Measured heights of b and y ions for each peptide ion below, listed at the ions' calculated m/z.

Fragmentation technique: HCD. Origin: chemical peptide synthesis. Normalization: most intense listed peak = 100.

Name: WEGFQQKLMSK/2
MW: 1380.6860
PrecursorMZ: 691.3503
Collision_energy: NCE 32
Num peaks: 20
147.113 35 y1
234.145 80 y2
316.129 53 b2
365.185 38 y3
373.151 23 b3
478.269 28 y4
505.279 7 y8^2
520.219 5 b4
533.789 51 y9^2
598.311 26 y10^2
606.364 21 y5
648.278 4 b5
734.423 28 y6
904.431 5 b7
1009.550 13 y8
1017.515 14 b8
1066.571 100 y9
1148.556 10 b9
1195.614 32 y10
1235.588 5 b10

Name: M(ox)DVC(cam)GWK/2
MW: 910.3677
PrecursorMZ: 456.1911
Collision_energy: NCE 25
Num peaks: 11
147.113 44 y1
263.070 42 b2
275.626 2 y4^2
325.160 6 y5^2
333.192 12 y2
362.138 28 b3
390.214 46 y3
522.169 5 b4
550.244 100 y4
649.313 61 y5
764.340 58 y6

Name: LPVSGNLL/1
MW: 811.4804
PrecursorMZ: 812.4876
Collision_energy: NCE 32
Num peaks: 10
211.144 56 b2
245.186 6 y2
310.213 28 b3
397.245 29 b4
454.266 13 b5
503.282 16 y5
568.309 100 b6
602.351 3 y6
681.393 63 b7
699.404 52 y7

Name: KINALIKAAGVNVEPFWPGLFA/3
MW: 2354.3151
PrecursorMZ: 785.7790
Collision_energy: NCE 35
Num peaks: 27
237.123 82 y2
242.186 5 b2
350.207 5 y3
356.229 3 b3
407.229 2 y4
427.266 15 b4
504.282 100 y5
540.350 18 b5
597.372 9 b12^2
646.906 13 b13^2
653.434 32 b6
690.361 6 y6
711.427 44 b14^2
759.954 24 b15^2
781.529 4 b7
833.488 47 b16^2
852.567 5 b8
923.604 6 b9
926.528 22 b17^2
934.482 2 y8
975.054 2 b18^2
980.625 2 b10
1003.565 6 b19^2
1079.693 6 b11
1193.736 3 b12
1292.805 4 b13
1421.848 12 b14

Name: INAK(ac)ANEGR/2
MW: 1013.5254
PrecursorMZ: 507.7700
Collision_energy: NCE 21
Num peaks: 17
175.119 2 y1
228.134 71 b2
232.140 15 y2
299.171 25 b3
358.688 3 y6^2
361.183 7 y3
394.206 35 y7^2
451.228 52 y8^2
469.277 23 b4
475.226 29 y4
540.314 10 b5
546.263 77 y5
654.357 2 b6
716.369 37 y6
783.400 5 b7
787.406 100 y7
901.449 19 y8

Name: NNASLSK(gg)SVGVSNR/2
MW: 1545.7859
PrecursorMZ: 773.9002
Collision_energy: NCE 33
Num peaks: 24
175.119 9 y1
229.093 61 b2
289.162 6 y2
300.130 44 b3
376.194 37 y3
387.162 18 b4
475.262 8 y4
480.765 3 y8^2
500.246 3 b5
524.281 7 y9^2
532.284 64 y5
580.823 2 y10^2
587.278 3 b6
624.339 4 y11^2
631.352 27 y6
659.857 4 y12^2
716.879 10 y13^2
718.384 83 y7
960.522 36 y8
1015.517 2 b9
1047.554 100 y9
1160.638 45 y10
1247.670 77 y11
1318.707 22 y12

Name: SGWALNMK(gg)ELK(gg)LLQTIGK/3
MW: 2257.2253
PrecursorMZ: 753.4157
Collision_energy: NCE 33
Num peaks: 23
145.061 10 b2
147.113 24 y1
204.134 74 y2
317.218 31 y3
331.140 100 b3
402.177 70 b4
418.266 53 y4
507.819 9 y8^2
515.261 13 b5
546.325 43 y5
629.304 9 b6
659.409 56 y6
749.951 19 y11^2
772.493 72 y7
815.471 29 y12^2
872.493 36 y13^2
929.035 15 y14^2
964.554 25 y15^2
1002.483 7 b8
1014.631 40 y8
1127.715 19 y9
1256.757 30 y10
1498.895 7 y11

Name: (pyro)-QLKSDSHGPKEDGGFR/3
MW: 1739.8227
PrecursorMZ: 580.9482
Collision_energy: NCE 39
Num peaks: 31
175.119 26 y1
225.123 4 b2
322.187 2 y2
353.218 3 b3
379.209 4 y3
390.188 10 b7^2
404.701 10 y7^2
418.698 7 b8^2
436.230 100 y4
440.250 14 b4
453.227 18 y8^2
481.738 25 y9^2
531.272 4 b10^2
550.268 30 y10^2
551.257 44 y5
555.277 13 b5
593.784 35 y11^2
642.309 10 b6
651.297 19 y12^2
653.307 3 b12^2
680.300 57 y6
694.813 69 y13^2
710.329 2 b14^2
758.861 8 y14^2
779.368 7 b7
808.395 27 y7
836.390 7 b8
905.448 46 y8
962.469 63 y9
1099.528 3 y10
1186.560 2 y11

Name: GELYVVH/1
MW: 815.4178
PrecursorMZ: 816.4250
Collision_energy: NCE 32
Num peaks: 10
156.077 100 y1
187.071 15 b2
255.145 81 y2
300.155 96 b3
354.214 35 y3
463.219 52 b4
517.277 29 y4
562.287 37 b5
630.361 8 y5
661.356 6 b6

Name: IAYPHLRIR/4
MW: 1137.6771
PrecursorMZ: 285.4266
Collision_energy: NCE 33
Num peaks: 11
175.119 42 y1
232.154 1 y5^3
264.505 4 y6^3
279.198 12 y4^2
288.203 14 y2
347.727 71 y5^2
396.254 100 y6^2
444.304 6 y3
477.785 4 y7^2
557.388 20 y4
694.447 12 y5

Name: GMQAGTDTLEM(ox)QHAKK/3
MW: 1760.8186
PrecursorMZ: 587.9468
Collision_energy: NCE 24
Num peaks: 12
189.069 15 b2
275.208 1 y2
317.128 19 b3
388.165 8 b4
445.186 1 b5
551.290 5 y9^2
608.803 8 y10^2
659.327 7 y11^2
687.838 69 y12^2
723.356 100 y13^2
787.386 68 y14^2
887.440 1 y7